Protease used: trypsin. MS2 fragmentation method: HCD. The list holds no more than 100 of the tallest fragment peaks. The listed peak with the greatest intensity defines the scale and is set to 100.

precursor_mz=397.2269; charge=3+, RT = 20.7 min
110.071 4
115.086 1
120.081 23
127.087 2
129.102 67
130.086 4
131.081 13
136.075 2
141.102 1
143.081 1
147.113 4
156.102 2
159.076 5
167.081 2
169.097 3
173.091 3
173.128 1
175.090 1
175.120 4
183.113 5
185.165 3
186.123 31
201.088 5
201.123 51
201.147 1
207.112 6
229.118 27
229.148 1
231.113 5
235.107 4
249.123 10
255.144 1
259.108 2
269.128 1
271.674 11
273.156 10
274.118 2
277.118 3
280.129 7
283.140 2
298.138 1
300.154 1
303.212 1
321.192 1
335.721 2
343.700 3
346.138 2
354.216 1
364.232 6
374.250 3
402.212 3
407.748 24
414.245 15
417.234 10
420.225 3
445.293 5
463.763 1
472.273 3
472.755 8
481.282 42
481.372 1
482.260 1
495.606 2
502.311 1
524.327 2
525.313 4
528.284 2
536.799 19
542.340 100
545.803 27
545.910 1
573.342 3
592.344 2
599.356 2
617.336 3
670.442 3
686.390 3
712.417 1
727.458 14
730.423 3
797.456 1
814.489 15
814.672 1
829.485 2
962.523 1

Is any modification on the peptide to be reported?
The answer is no.

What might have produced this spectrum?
{"VEFSGKPAARK": "99%"}

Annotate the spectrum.
internal AA-28 at 115.09; F immonium at 120.08; y1-18 at 129.10; y1-17 at 130.09; internal PA-28 at 141.10; internal AA at 143.08; y1 at 147.11; internal PA at 169.10; internal GK at 186.12; a2 at 201.12; internal FS-28 at 207.11; b2 at 229.12; internal FS at 235.11; internal EF-28 at 249.12; internal SGK-18 at 255.14; internal EF-18 at 259.11; y5^2+ at 271.67; internal SGK at 273.16; internal EF at 277.12; y2 at 303.21; y9^3+ at 321.19; y6^2+ at 335.72; internal GKPA at 354.22; y7^2+ at 364.23; y3 at 374.25; y8^2+ at 407.75; internal FSGK at 420.23; y9-18^2+ at 472.27; y9^2+ at 481.28; y5-17 at 525.31; y10-18^2+ at 536.80; y5 at 542.34; y10^2+ at 545.80; y6 at 670.44; y7 at 727.46; y8-17 at 797.46; y8 at 814.49